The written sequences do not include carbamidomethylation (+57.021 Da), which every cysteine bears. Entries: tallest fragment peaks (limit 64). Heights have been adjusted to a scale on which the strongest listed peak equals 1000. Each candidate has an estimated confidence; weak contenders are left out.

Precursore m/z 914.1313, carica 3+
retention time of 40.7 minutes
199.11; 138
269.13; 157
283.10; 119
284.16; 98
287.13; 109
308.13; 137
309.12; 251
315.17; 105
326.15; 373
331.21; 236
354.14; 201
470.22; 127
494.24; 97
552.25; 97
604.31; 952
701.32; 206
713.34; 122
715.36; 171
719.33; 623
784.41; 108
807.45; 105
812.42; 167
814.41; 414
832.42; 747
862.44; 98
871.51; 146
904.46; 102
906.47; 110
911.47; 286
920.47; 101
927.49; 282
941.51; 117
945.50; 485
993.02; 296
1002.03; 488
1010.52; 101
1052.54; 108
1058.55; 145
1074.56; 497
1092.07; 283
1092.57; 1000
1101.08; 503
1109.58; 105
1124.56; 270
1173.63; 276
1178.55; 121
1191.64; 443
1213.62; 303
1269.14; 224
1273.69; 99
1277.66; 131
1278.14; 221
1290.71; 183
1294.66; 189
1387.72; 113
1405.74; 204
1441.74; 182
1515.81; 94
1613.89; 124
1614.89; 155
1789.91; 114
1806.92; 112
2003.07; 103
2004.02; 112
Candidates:
1. SVQN(-17.03)GAPTPVSGEKDVVFLIDGSEGVR (confidence 0.70)
Neutral mass: 2739.372 Da
Assigned peaks: 331.21 (y3); 604.31 (y6); 719.33 (y7); 832.42 (y8); 945.50 (y9); 1092.57 (y10); 1191.64 (y11); 1290.71 (y12); 1405.74 (y13); 1806.92 (y17); 1002.03 (y19(2+)); 1052.54 (y20(2+)); 1101.08 (y21(2+)); 1213.62 (y24(2+)); 315.17 (b3); 701.32 (y7-H2O); 814.41 (y8-H2O); 927.49 (y9-H2O); 1074.56 (y10-H2O); 1173.63 (y11-H2O); 1273.69 (y12-NH3); 1387.72 (y13-H2O); 1515.81 (y14-H2O); 1789.91 (y17-NH3); 993.02 (y19-H2O(2+)); 1092.07 (y21-H2O(2+)); 1269.14 (y25-NH3(2+)); 199.11 (internal PT); 283.10 (internal QN(-17.03)G); 284.16 (internal PVS); 354.14 (internal QN(-17.03)GA); 470.22 (internal PVSGE)

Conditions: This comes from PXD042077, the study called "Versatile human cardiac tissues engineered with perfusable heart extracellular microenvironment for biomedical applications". The sample originates from Sus scrofa domesticus. Conditions of this sample: material: decellularized heart extracellular matrix hydrogel. Cleaved with trypsin. The instrument was Q Exactive HF, and the fragmentation method was HCD.